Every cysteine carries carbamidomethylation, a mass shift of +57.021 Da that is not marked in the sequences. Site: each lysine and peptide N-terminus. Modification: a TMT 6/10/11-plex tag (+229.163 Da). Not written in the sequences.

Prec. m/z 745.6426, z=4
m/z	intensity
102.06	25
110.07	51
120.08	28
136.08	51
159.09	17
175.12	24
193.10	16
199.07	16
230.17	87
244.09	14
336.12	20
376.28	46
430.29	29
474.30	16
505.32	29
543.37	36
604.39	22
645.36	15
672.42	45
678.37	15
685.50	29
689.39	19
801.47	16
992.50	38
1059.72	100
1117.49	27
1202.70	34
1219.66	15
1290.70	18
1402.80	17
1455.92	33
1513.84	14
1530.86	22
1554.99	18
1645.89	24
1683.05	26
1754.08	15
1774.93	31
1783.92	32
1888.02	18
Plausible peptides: {"ISIEM(+15.99)N(+0.98)GTLEDQLSHLKQYER": 0.95}
Mods: oxidation on M5 and deamidation on N6 | Formula: C123[13C]8H213N31[15N]2O43S | Share of listed intensity explained: 46% | Backbone bonds with an ion: 11 of 20 | Taxon: Homo sapiens | Order not shown by the fragments: I1-S2, M5-T8, H15-E20
Annotation: {"102.06": "immonium E", "110.07": "immonium H", "136.08": "immonium Y", "175.12": "y_1", "230.17": "whole tag", "430.29": "b_2", "543.37": "b_3", "645.36": "y_8++", "672.42": "b_4", "1202.70": "y_7", "1402.80": "y_9", "1513.84": "y_10-NH3", "1530.86": "y_10", "1645.89": "y_11", "1774.93": "y_12", "1888.02": "y_13"}

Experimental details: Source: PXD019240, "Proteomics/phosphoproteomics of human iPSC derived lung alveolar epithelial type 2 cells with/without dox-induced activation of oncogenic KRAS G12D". organism=Homo sapiens. Sample conditions: strain: iPSC line with NKX2-1 GFP and SFTPC tdTomato reporters; material: iPSC-derived alveolar epithelial type 2 cells; genotype: doxycycline-inducible KRAS G12D in AAVS1; extract: whole proteome; tmt mix: doxycycline vs vehicle. For digestion, trypsin was used. Note that the instrument was Q Exactive HF-X. Fragment peaks have been charge-reduced to 1+ wherever their charge could be determined.